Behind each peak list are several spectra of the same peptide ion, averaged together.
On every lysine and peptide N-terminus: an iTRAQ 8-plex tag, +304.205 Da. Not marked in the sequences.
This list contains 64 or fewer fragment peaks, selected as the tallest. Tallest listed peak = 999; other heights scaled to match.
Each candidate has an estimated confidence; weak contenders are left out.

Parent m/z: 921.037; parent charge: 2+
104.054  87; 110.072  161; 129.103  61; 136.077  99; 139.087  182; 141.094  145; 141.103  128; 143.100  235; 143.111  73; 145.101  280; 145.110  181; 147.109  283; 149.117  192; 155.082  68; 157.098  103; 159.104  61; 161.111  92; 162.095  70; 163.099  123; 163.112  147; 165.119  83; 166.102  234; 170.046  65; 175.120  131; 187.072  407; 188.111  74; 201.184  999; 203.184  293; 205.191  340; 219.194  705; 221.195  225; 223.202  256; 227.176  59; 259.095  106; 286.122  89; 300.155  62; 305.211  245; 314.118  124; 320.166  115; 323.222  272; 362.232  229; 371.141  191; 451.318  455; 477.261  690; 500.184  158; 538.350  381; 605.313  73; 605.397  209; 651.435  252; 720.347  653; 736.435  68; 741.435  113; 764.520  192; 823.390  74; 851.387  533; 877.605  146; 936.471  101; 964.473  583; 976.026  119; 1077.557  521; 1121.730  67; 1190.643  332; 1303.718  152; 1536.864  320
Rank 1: GDQDMILLLSK (confident)
Elemental formula: C67[13C]14H141N19[15N]2O24S
Monoisotopic mass: 1840.0589 Da
Protein match: Fumarate and nitrate reduction regulatory protein (fnr, P0A9E5)
Organism: Escherichia coli
Order not shown by the fragments: none
Marked peaks: y1 at 451.318; y2 at 538.350; y3 at 651.435; y4 at 764.520; y5 at 877.605; y7 at 1121.730; b1 at 362.232; b2 at 477.261; b3 at 605.313; b4 at 720.347; b5 at 851.387; b6 at 964.473; b7 at 1077.557; b8 at 1190.643; b9 at 1303.718; a5 at 823.390; a6 at 936.471; M immonium at 104.054; whole tag at 305.211

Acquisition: Sample from Escherichia coli. Fragmentation | HCD.